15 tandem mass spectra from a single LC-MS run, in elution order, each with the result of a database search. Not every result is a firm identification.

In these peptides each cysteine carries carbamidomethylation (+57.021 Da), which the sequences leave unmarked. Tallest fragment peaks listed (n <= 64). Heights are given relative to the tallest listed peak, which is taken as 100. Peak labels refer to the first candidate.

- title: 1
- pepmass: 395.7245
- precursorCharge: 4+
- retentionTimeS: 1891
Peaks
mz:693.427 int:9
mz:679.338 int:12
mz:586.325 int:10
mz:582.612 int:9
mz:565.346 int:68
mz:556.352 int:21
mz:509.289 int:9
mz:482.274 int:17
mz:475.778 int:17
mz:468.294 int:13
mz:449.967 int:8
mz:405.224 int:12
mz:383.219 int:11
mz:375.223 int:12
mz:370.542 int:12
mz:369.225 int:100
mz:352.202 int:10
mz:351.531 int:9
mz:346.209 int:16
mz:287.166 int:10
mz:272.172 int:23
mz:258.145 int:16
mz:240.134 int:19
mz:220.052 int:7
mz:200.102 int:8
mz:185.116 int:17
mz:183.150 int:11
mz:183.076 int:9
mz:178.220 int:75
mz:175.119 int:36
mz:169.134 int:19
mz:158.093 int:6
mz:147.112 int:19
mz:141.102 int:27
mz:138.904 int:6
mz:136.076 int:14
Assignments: 158.093 (y1-NH3), 175.119 (y1), 185.116 (y3++), 240.134 (internal EK-H2O), 258.145 (internal EK), 272.172 (y2), 352.202 (y3-NH3), 369.225 (y3), 468.294 (y4), 475.778 (y9++), 565.346 (y5)
Interpretation: K[GG]VCKGAEKPVPPR 55%; else KVCK[GG]GAEKPVPPR 25%; else KVCKGAEK[GG]PVPPR 20%

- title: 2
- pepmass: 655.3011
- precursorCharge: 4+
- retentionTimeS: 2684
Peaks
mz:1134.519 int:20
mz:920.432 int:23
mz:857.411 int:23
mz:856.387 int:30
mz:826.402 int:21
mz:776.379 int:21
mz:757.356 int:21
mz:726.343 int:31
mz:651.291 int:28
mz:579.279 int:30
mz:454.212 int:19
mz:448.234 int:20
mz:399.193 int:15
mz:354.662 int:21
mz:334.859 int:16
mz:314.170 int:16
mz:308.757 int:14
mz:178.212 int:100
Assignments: 354.662 (b7++), 448.234 (y3), 454.212 (b9++), 579.279 (y4), 651.291 (b6), 726.343 (y5), 776.379 (y11++), 856.387 (y12++), 920.432 (y13++), 1134.519 (y17++)
Interpretation: AAAHHYGAQCDKPNK[GG]EFMLCR 60%; else AAAHHYGAQCDK[GG]PNKEFMLCR 30%

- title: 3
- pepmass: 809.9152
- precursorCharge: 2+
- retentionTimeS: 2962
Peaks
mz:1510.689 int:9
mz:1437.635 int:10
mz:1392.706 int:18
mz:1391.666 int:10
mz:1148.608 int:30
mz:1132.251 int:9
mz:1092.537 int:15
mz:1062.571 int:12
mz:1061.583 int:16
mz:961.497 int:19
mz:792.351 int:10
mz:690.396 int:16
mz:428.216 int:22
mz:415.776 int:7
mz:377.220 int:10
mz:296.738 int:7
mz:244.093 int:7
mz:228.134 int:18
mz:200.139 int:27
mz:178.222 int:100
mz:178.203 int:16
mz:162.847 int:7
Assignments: 200.139 (a2), 228.134 (b2), 377.220 (y3), 690.396 (y5), 1061.583 (y9), 1148.608 (y10)
Interpretation: NLDQSGTNVAK[GG]VMK 90%

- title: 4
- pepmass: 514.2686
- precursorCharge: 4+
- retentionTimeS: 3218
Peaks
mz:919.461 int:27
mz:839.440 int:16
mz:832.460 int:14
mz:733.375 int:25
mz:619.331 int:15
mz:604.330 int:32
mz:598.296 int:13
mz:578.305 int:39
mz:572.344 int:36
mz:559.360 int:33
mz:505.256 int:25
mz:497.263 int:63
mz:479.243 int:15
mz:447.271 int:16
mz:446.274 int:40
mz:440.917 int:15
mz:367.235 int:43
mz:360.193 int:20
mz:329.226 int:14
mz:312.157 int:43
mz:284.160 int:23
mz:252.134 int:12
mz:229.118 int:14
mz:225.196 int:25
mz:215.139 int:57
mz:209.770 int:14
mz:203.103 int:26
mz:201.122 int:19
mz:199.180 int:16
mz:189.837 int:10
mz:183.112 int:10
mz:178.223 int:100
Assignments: 479.243 (b4), 505.256 (y4), 578.305 (b5), 604.330 (y5), 733.375 (y6), 919.461 (y8)
Interpretation: NLHNVLDSK[GG]SVEVETQK 90%

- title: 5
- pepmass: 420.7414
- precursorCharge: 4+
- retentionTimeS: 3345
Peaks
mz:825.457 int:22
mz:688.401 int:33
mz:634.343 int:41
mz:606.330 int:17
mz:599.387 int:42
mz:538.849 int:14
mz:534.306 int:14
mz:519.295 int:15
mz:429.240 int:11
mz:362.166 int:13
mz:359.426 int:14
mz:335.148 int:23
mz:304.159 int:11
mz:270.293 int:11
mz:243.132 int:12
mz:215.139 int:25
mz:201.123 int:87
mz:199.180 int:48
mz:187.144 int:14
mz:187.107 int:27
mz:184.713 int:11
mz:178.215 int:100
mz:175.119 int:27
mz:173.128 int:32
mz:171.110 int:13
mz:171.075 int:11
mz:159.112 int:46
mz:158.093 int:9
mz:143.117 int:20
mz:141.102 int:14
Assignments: 158.093 (y1-NH3), 175.119 (y1), 199.180 (a2), 304.159 (y2), 534.306 (y8++), 634.343 (y10++), 688.401 (y6), 825.457 (y7)
Interpretation: LLSVAEK[GG]HGLTLER 90%

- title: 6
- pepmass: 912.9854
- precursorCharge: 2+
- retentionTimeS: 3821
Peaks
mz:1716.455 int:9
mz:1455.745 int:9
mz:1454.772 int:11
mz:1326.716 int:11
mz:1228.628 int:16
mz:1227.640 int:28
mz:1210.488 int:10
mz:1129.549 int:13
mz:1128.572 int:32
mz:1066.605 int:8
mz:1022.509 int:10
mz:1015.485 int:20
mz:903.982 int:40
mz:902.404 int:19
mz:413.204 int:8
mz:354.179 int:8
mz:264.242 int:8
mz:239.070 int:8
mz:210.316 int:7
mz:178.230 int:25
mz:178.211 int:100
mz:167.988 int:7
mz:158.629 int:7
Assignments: 354.179 (b2-NH3), 902.404 (y7), 903.982 (precursor-H2O++), 1015.485 (y8), 1128.572 (y9), 1227.640 (y10), 1326.716 (y11), 1454.772 (y12)
Interpretation: QK[GG]QVVILSQDSFYR 90%

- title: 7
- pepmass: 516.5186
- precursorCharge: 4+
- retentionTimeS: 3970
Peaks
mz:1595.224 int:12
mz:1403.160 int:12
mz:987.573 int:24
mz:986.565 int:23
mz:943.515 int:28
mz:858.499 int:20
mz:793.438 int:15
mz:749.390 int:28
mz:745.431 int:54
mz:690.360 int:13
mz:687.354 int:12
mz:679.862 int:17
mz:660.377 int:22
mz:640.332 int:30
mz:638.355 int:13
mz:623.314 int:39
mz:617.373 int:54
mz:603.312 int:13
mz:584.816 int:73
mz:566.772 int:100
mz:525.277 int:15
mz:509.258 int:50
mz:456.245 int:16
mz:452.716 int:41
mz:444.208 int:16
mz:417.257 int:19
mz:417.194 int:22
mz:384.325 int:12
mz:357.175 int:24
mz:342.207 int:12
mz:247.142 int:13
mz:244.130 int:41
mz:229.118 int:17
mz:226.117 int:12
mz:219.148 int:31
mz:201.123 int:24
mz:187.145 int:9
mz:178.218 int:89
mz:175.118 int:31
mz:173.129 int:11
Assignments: 175.118 (y1), 357.175 (internal DLAG), 417.194 (y7++), 444.208 (y8-NH3++), 452.716 (y8++), 509.258 (y9++), 566.772 (y10++), 623.314 (y11++), 679.862 (y12++), 687.354 (b5-H2O)
Interpretation: EGK[GG]LYLIDLAGSEDNRR 90%

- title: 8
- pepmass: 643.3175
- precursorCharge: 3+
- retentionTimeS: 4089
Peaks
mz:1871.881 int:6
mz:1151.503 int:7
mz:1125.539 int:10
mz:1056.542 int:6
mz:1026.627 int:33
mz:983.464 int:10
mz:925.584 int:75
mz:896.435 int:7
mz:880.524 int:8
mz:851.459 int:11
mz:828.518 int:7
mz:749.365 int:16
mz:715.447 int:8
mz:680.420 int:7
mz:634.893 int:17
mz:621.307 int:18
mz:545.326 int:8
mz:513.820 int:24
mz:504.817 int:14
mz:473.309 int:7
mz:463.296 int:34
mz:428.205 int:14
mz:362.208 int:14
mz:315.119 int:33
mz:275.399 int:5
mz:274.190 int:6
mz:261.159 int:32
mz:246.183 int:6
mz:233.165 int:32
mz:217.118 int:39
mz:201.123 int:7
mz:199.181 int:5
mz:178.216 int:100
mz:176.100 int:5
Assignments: 201.123 (b2), 274.190 (y2), 621.307 (y5), 749.365 (y6), 896.435 (y7), 983.464 (y8), 1125.539 (y10)
Interpretation: LSCSK[GG]LAASFQSMEVR 90%

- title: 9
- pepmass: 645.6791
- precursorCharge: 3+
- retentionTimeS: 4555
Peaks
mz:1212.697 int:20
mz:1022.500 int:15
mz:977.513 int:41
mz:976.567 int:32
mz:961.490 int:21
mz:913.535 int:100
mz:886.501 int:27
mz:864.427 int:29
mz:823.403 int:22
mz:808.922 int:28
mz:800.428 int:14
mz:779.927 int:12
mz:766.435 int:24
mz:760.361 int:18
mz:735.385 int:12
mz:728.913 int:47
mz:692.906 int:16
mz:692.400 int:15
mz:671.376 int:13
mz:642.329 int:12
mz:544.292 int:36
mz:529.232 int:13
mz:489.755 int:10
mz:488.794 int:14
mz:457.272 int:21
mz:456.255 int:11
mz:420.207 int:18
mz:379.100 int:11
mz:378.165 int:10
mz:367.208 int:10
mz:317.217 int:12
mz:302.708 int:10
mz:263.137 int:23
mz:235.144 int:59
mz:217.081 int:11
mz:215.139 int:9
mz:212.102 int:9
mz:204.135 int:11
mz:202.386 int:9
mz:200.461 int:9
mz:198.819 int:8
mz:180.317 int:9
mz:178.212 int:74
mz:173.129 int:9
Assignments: 204.135 (y2), 235.144 (a2), 263.137 (b2), 317.217 (y3), 378.165 (b3), 457.272 (y9++), 544.292 (internal PFGK[GG]), 671.376 (y12-H2O++), 728.913 (y13++), 913.535 (y9), 1022.500 (b8), 1212.697 (y11)
Interpretation: YVDTPFGK[GG]PSDALILGK 90%

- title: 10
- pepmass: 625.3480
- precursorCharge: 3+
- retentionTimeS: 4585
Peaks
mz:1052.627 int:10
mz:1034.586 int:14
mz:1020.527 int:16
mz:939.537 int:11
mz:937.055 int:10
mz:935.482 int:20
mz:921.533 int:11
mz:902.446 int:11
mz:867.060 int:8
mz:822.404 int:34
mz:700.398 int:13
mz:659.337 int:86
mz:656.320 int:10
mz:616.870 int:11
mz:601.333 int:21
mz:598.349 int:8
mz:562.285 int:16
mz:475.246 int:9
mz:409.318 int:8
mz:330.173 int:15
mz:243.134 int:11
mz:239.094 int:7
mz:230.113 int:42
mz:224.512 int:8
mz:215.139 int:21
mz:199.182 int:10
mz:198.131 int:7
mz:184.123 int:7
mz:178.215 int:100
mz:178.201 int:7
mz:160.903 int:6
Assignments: 215.139 (a2), 243.134 (b2), 330.173 (y6++), 475.246 (y4), 562.285 (y5), 659.337 (y6), 700.398 (b11++), 822.404 (y7), 921.533 (b7-H2O), 935.482 (y8), 939.537 (b7), 1052.627 (b8)
Interpretation: ELLEK[GG]LVLYPSAQEK 90%

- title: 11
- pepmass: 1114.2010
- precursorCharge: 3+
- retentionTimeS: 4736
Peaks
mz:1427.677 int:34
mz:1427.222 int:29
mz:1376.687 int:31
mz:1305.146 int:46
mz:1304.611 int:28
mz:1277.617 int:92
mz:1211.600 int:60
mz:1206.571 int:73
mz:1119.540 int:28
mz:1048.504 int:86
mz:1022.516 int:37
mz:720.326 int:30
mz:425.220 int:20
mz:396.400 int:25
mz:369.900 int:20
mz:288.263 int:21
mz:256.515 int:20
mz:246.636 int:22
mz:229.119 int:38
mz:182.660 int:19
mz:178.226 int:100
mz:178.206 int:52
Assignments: 229.119 (b2), 720.326 (y7), 1022.516 (y21++), 1048.504 (y11), 1119.540 (y12), 1206.571 (y13), 1211.600 (y24++), 1277.617 (y14), 1376.687 (y15)
Interpretation: VEVCGTSWTYNPAAVSK[GG]VASAGSAISNASGER 90%

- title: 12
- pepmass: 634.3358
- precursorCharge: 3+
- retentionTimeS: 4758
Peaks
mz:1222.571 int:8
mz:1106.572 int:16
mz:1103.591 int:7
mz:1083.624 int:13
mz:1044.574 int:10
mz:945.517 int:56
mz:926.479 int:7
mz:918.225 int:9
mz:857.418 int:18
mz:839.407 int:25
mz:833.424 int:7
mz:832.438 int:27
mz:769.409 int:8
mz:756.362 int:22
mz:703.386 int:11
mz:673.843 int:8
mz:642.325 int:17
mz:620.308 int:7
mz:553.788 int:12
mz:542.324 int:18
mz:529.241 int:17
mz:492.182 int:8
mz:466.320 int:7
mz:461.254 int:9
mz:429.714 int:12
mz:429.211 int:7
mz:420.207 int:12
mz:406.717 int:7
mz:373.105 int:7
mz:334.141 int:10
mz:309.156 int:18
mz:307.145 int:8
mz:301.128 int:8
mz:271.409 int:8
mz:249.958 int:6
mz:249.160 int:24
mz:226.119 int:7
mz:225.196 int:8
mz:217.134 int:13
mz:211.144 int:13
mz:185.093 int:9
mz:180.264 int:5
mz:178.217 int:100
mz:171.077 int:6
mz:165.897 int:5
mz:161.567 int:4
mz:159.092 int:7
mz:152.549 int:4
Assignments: 159.092 (immonium W), 301.128 (b2), 420.207 (b7-H2O++), 429.211 (b7++), 461.254 (y3), 529.241 (b4), 642.325 (b5), 703.386 (y4), 756.362 (b6), 832.438 (y5), 839.407 (b7-H2O), 857.418 (b7), 945.517 (y6), 1044.574 (y7)
Interpretation: HYLDINTVLEK[GG]WQK 90%; else HYLDINTVLEKWQK[GG] 10%

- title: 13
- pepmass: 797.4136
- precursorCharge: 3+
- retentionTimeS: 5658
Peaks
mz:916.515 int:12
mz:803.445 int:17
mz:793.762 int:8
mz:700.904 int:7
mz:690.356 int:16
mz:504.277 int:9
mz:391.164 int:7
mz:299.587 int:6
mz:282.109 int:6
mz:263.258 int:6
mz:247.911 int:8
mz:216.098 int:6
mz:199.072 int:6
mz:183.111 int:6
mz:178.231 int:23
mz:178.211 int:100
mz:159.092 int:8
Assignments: 159.092 (immonium W), 199.072 (b2-NH3), 216.098 (b2), 504.277 (y4), 690.356 (y5), 803.445 (y6)
Interpretation: NTFK[GG]VGAVAGNDWLIWDITR 90%

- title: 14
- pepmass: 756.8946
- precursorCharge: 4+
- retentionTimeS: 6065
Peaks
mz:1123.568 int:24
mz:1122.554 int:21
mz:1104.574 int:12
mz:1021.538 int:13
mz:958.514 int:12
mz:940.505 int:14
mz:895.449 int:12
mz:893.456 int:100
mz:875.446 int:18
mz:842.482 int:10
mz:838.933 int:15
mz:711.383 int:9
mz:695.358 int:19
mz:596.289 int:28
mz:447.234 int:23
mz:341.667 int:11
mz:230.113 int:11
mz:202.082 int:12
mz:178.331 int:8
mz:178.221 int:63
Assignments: 202.082 (internal SN), 230.113 (internal TQ), 447.234 (y8++), 596.289 (y5), 695.358 (y6), 711.383 (b5-H2O), 842.482 (b6), 875.446 (y8-H2O), 893.456 (y8), 1104.574 (b8), 1122.554 (y10), 1123.568 (y10 iso1)
Interpretation: EMLK[GG]LLDFGSLSNLQVTQPTVGMNFK 60%; else none of these 40%

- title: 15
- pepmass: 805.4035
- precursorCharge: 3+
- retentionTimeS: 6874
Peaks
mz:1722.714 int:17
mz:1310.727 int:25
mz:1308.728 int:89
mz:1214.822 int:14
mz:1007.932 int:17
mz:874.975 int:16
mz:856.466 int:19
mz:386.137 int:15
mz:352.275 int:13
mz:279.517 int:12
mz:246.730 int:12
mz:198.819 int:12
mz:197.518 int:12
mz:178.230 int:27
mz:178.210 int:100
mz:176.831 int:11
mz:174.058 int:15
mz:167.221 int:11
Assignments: 174.058 (b1), 386.137 (b3-H2O), 856.466 (y5), 874.975 (y13++), 1308.728 (y9)
Interpretation: [Acetyl]-METFDPTELPELLK[GG]LYYR 60%; else none of these 40%

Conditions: In terms of species, the sample is from Homo sapiens. Peptides were produced with trypsin as the protease. Spectra were recorded on Orbitrap Fusion Lumos using HCD fragmentation.